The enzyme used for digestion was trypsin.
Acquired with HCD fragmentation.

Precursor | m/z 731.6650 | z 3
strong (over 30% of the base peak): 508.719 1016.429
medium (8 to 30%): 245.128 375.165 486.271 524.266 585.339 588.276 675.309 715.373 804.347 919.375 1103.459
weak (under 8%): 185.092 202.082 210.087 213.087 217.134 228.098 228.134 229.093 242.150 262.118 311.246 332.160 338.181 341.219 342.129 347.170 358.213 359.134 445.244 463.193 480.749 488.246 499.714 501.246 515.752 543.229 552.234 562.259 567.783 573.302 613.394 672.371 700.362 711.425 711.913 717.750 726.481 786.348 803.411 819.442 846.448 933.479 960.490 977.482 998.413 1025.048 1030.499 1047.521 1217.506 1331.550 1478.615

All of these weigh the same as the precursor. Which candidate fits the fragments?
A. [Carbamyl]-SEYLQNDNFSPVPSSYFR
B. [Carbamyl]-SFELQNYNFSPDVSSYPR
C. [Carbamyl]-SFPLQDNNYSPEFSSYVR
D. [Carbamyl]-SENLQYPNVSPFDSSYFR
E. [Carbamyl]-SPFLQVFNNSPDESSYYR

Result: E, [Carbamyl]-SPFLQVFNNSPDESSYYR. Matched b and y fragment ions: 0 for A, 0 for B, 2 for C, 0 for D and 17 for E.

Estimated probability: 99%
Peak assignments: 1016.43 is y8; 508.72 is y8(2+); 804.35 is y6; 919.38 is y7; 675.31 is y5; 585.34 is PFLQV internal; 486.27 is PFLQ internal; 1103.46 is y9; 588.28 is y4; 245.13 is PF internal; 715.37 is b6; 375.17 is b3; 358.21 is PFL internal; 217.13 is PF-28 internal; 213.09 is PD internal; 210.09 is b2-18; 229.09 is NN internal; 262.12 is FN internal; 1217.51 is y10; 501.25 is y3; 1331.55 is y11; 185.09 is SP internal; 552.23 is y9(2+); 242.15 is LQ internal; 342.13 is PDE internal; 338.18 is y2; 998.41 is y8-18; 463.19 is FNNS internal; 488.25 is b4; 228.10 is b2; 1478.62 is y12; 786.35 is y6-18; 347.17 is a3; 499.71 is y8-18(2+); 202.08 is NS internal; 228.13 is QV internal; 543.23 is y9-18(2+); 341.22 is LQV internal